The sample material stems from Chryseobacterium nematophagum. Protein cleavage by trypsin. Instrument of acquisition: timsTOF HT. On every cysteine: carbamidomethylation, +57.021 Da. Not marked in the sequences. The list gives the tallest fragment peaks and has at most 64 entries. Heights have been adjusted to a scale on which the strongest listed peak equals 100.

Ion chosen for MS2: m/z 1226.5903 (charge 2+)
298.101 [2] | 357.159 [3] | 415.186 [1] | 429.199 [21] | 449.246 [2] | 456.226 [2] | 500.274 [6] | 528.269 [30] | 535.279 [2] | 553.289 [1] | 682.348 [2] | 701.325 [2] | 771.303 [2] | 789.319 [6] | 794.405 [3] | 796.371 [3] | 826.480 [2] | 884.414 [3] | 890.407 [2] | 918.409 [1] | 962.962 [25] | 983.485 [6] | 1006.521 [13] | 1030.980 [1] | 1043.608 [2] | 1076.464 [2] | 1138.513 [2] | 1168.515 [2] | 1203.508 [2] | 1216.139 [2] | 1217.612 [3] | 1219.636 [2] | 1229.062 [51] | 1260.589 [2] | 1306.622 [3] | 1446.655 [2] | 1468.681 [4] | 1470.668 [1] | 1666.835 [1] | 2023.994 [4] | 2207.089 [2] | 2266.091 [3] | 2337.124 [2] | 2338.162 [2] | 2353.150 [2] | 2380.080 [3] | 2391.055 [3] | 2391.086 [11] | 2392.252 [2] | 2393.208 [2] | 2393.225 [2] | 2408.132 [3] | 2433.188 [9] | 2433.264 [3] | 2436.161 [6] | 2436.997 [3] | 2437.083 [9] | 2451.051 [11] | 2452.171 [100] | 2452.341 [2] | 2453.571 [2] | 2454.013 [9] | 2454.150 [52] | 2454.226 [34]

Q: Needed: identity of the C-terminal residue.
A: Residue: lysine (K).

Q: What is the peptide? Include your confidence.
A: DAELVPCVVYGGGEPLNFSATEK
Confidence: secure

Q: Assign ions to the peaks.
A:
2452.171,p
528.269,b5
962.962,y18(2+)
429.199,b4
1006.521,y9
500.274,a5
983.485,b9
2023.994,y19
1306.622,y13
884.414,b8
2266.091,y21
796.371,y7
357.159,int VPC
2337.124,y22
1446.655,b14
682.348,y6
535.279,y5
298.101,b3-18
456.226,int VPCV
1260.589,b12

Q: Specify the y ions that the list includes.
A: y5, y6, y7, y9, y13, y18, y19, y21 and y22.